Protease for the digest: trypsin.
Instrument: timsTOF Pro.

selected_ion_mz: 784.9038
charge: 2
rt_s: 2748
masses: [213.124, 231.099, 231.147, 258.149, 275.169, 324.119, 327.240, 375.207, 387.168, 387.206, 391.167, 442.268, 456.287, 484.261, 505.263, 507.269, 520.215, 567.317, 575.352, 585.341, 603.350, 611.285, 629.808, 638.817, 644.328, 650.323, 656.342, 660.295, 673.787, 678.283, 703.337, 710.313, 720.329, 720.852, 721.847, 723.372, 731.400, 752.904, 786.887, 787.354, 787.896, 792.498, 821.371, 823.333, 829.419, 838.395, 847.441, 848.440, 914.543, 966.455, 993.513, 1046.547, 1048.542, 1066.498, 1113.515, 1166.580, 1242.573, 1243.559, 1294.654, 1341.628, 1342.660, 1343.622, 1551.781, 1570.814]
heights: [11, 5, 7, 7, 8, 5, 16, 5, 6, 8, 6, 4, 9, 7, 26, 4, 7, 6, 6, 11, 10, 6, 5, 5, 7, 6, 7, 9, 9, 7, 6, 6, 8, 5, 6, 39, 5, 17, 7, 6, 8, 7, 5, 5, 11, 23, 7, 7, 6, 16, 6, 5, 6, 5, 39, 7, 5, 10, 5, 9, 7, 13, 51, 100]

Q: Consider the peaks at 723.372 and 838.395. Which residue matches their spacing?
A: The residue matching the gap of 115.023 is aspartate (D), residue mass 115.027.

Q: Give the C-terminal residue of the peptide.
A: Lysine (K)

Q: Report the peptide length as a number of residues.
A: A total of 13 residues.

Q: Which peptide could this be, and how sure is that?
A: KVVEFQDFATEQK
Estimated probability: 99%

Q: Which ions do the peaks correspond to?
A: 275.169 (y2), 505.263 (y4), 723.372 (y6), 838.395 (y7), 966.455 (y8), 1113.515 (y9), 1242.573 (y10), 1341.628 (y11), 720.852 (y12^2+), 327.240 (b3), 456.287 (b4), 603.350 (b5), 731.400 (b6), 993.513 (b8), 1294.654 (b11), 258.149 (y2-NH3), 821.371 (y7-NH3), 585.341 (b5-H2O), 829.419 (b7-NH3), 1046.547 (b9-H2O), 638.817 (b11-H2O^2+), 703.337 (b12-NH3^2+)

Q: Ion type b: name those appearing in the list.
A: b3, b4, b5, b6, b8 and b11.

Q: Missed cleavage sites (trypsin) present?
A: 1 altogether: after K1.

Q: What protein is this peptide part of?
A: Large ribosomal subunit protein uL3 (rplC, A5FMY1), residues 78 to 90.

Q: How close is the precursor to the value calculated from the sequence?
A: That is an error of +3.1 ppm, since the calculated m/z is 784.9014.